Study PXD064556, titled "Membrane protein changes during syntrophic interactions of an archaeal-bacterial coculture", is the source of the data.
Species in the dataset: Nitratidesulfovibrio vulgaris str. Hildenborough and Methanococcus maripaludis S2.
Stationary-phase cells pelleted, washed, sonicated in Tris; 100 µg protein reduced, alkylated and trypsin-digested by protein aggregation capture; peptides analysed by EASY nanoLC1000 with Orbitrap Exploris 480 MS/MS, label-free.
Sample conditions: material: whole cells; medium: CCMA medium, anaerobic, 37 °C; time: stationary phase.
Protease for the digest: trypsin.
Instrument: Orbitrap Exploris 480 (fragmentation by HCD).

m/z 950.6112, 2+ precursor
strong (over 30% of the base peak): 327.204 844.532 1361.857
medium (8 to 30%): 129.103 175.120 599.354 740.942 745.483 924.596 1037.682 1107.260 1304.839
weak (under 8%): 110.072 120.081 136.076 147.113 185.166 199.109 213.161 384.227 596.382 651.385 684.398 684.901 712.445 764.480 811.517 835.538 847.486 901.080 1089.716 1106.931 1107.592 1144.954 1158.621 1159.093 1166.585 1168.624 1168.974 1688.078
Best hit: VIPTKGPGLIIVIPVIDR, 99%
Mods: none | Formula: C90H158N22O22 | Monoisotopic mass: 1899.1921 Da | Mass error: +8.3 ppm | Bond coverage: 11 of 17 | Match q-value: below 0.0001 | Observed mass: 1899.208 Da | Order taken from the database: P3-T4, P7-L9, P14-D17
Ion assignments:
175.120: y1
185.166: a2
199.109: internal PT
213.161: b2
327.204: internal PTK
384.227: internal PTKG
596.382: b6
599.354: y5
712.445: y6
745.483: y14++
811.517: y7
835.538: y16-H2O++
844.532: y16++
901.080: y17++
924.596: y8
1037.682: y9
1089.716: b11
1304.839: y12
1361.857: y13
1688.078: y16